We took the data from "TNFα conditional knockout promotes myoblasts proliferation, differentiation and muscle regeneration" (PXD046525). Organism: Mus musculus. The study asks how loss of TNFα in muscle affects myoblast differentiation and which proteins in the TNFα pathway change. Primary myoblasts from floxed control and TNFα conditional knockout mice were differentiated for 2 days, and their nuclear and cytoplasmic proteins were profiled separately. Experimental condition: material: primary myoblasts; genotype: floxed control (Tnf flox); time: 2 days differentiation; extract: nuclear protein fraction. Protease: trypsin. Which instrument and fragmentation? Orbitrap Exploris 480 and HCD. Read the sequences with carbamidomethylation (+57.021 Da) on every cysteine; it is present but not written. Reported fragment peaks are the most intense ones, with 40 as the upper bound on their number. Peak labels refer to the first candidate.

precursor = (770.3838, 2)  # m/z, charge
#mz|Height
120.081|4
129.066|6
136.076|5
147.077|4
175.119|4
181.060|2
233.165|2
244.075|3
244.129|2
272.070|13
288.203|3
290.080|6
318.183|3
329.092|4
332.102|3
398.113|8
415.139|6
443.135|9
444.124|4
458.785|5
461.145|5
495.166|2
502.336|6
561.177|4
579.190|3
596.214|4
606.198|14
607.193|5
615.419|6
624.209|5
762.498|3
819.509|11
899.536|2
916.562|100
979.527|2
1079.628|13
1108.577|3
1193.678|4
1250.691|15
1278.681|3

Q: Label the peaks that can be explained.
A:
175.119 → y1 +R
288.203 → y2 +L
502.336 → y4 +TI
615.419 → y5 +L
819.509 → y7 +GF
916.562 → y8 +P
458.785 → y8++
1079.628 → y9 +Y
1193.678 → y10 +N
1250.691 → y11 +G
290.080 → b2 +EC
461.145 → b4 +GN
624.209 → b5 +Y
899.536 → y8-NH3
272.070 → b2-H2O
329.092 → b3-H2O
443.135 → b4-H2O
444.124 → b4-NH3
606.198 → b5-H2O
596.214 → a5
318.183 → internal GFL
332.102 → internal CGN
495.166 → internal CGNY
120.081 → immonium F
136.076 → immonium Y

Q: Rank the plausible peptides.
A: {"ECGNYPGFLTILR": "high"}

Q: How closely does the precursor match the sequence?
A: Theoretical m/z 770.3849; mass error -1.4 ppm.